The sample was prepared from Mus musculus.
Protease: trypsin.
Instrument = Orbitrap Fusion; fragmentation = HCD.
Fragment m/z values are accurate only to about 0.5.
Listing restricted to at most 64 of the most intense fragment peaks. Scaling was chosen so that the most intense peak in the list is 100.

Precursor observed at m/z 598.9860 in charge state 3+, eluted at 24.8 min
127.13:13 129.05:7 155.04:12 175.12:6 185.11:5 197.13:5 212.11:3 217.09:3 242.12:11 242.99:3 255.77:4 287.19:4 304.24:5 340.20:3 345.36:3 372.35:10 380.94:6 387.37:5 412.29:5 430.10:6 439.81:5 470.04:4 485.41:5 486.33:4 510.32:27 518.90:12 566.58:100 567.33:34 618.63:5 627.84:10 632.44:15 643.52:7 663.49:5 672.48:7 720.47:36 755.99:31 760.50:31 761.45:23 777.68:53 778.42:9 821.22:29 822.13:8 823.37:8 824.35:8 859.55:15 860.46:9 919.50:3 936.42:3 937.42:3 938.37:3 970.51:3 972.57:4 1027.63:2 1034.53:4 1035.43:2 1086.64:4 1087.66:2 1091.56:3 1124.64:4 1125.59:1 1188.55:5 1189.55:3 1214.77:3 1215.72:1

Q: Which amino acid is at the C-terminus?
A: Lysine, i.e. K.

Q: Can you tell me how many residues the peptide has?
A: 16 residues in total.

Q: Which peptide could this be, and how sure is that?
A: GPSPNQQNIVQSLREK
Chance of being right: 0.99
Alternatives: none

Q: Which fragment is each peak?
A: y5 632.44 | y6 760.50 | y6 2+ 380.94 | y7 859.55 | y8 972.57 | y9 1086.64 | y10 1214.77 | y13 2+ 777.68 | y14 2+ 821.22 | b2 155.04 | b3 242.12 | b8 823.37 | b8 2+ 412.29 | b9 936.42 | a2 127.13 | y7 M+1 860.46 | y9 M+1 1087.66 | y10 M+1 1215.72

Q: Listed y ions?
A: y5, y6, y7, y8, y9, y10, y13 and y14.

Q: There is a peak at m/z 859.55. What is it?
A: m/z 859.55 is due to y7, that is, the last 7 residues (VQSLREK), charge 1+.

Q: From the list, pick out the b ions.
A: b2, b3, b8 and b9.